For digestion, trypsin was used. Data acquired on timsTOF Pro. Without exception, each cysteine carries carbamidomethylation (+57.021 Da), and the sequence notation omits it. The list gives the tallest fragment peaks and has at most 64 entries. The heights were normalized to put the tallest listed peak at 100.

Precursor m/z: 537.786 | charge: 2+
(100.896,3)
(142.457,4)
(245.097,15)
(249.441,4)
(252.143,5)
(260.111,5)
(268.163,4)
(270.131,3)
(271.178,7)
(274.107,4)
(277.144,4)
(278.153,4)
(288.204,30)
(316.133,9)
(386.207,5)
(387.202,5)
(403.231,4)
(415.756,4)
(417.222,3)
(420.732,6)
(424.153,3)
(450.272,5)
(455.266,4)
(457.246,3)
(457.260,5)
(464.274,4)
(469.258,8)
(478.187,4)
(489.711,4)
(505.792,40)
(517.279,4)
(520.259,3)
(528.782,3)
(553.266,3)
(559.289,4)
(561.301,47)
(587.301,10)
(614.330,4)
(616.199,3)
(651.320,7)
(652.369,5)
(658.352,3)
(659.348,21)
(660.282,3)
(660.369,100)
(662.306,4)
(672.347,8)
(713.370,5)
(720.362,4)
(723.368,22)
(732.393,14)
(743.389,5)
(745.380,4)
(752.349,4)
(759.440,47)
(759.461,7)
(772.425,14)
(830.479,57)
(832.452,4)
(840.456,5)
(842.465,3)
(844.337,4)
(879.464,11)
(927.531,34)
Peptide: M[Oxidation]PAVVSADLR (confident, 99%)
PTMs: oxidation on M1
Calculated monoisotopic mass: 1073.5539 Da
Matched intensity: 59%
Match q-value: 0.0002
Observed mass: 1073.557 Da
Order taken from the database: S6-A7, L9-R10
Peak annotations: b2 at 245.097; y2-NH3 at 271.178; y2 at 288.204; b3 at 316.133; y3-NH3 at 386.207; y3 at 403.231; b5-CH4SO at 450.272; y9-H2O++ at 455.266; y4-NH3 at 457.246; y9++ at 464.274; prec-H2O++ at 528.782; y5 at 561.301; y6 at 660.369; b7 at 672.347; b8-CH4SO at 723.368; y7 at 759.440; y8 at 830.479; y9 at 927.531